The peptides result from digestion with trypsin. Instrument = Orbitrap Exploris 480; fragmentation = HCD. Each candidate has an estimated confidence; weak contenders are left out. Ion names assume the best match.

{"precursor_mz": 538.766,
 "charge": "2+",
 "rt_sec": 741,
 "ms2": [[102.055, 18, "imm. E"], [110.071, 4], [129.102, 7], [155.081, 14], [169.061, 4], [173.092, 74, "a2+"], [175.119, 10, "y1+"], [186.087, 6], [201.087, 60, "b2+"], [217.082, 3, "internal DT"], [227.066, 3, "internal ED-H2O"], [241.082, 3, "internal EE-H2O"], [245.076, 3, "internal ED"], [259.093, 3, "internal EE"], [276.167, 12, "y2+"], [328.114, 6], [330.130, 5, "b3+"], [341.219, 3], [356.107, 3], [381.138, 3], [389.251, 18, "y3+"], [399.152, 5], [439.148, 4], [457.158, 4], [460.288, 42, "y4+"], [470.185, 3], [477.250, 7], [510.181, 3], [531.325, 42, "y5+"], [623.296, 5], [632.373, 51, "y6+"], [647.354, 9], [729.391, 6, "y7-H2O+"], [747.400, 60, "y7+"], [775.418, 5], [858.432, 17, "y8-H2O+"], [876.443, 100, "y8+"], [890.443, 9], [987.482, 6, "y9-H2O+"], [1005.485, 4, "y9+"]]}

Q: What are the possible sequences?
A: AEEDTAALTR
Chance of being right: 0.99
Runners-up: none in contention

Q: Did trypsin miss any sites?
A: Zero missed sites.